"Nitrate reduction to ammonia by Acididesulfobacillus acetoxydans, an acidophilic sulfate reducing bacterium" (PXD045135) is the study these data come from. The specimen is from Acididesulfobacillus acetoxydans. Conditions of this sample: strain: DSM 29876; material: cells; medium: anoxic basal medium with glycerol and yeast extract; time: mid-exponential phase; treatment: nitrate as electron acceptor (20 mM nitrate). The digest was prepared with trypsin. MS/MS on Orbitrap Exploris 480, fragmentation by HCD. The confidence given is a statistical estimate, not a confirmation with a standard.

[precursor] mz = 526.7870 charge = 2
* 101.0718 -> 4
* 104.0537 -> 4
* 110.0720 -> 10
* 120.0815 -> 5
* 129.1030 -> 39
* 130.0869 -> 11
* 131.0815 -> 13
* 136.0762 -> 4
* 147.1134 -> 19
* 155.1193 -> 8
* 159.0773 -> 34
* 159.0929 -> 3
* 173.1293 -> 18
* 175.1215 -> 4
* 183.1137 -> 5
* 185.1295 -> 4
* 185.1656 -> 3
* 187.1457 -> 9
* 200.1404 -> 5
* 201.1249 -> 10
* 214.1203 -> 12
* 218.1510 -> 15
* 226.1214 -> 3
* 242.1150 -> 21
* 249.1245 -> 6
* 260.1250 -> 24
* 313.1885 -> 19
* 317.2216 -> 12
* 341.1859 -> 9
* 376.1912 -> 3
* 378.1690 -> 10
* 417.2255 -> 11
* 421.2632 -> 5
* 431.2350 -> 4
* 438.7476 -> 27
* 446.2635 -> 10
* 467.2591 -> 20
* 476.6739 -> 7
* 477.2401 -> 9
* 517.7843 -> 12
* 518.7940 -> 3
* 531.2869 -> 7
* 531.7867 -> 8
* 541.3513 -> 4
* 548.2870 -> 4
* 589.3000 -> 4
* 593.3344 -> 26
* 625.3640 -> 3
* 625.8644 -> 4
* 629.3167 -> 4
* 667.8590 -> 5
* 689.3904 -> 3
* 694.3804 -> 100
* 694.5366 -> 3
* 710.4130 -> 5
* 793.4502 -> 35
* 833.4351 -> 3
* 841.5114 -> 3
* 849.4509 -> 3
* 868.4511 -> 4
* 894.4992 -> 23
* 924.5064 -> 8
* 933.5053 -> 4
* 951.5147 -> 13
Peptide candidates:
  TGTVTFEVAK, 0.99
Mods: none
Theoretical neutral mass: 1051.5550 Da
Error: +4.2 ppm
Intensity explained: 71%
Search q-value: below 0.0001
Protein: Large ribosomal subunit protein uL1 (rplA, A0A8S0X3I8)
Taxon: Acididesulfobacillus acetoxydans
Measured neutral mass: 1051.559 Da
Peak assignments: 147.1134 y1, 218.1510 y2, 317.2216 y3, 446.2635 y4, 593.3344 y5, 694.3804 y6, 793.4502 y7, 894.4992 y8, 951.5147 y9, 159.0773 b2, 260.1250 b3, 129.1030 y1-H2O, 130.0869 y1-NH3, 200.1404 y2-H2O, 201.1249 y2-NH3, 438.7476 y8-H2O 2+, 933.5053 y9-H2O, 467.2591 y9-H2O 2+, 242.1150 b3-H2O, 341.1859 b4-H2O, 589.3000 b6-H2O, 131.0815 a2, 517.7843 p-H2O 2+, 249.1245 int(TF), 376.1912 int(FEV), 378.1690 int(TFE), 477.2401 int(VTFE), 120.0815 Imm-F